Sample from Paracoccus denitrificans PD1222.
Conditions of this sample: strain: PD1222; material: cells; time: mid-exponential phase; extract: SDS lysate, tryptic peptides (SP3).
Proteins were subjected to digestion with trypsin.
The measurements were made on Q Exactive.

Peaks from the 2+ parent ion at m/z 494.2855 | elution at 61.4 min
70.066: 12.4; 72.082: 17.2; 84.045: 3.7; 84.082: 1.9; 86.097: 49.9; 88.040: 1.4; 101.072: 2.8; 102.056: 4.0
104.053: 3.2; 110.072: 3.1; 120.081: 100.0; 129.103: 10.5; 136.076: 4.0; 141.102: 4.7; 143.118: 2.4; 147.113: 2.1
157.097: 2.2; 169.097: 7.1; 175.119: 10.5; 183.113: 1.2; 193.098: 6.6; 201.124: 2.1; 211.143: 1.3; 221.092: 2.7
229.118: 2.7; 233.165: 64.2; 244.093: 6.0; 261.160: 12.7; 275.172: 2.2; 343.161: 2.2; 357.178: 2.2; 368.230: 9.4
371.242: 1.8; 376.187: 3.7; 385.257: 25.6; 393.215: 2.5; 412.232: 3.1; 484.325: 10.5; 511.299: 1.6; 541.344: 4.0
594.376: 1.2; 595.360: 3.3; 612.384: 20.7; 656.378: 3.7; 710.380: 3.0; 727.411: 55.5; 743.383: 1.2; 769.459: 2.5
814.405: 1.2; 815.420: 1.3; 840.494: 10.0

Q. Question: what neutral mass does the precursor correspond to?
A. Take the m/z, subtract 1.00728, multiply what remains by 2, and you get 986.556 Da.

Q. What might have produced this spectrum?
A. FLDQVPLR
ID confidence: 0.99

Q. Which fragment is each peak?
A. imm(P) (70.066), imm(V) (72.082), imm(Q-NH3) (84.045), imm(L/I) (86.097), imm(D) (88.040), imm(Q) (101.072), imm(F) (120.081), y1 (175.119), int. LD-CO (201.124), int. PL (211.143), int. LD (229.118), a2 (233.165), int. DQ (244.093), b2 (261.160), int. DQV (343.161), int. LDQ (357.178), y3-NH3 (368.230), b3 (376.187), y3 (385.257), y4 (484.325), y5-NH3 (595.360), y5 (612.384), y6-NH3 (710.380), y6 (727.411), y7 (840.494)
Likely co-fragmented peptide: GYLDGIPVR (2+, m/z 495.27): b2 (221.092), y3 (371.242), y5 (541.344), y6 (656.378), y7 (769.459)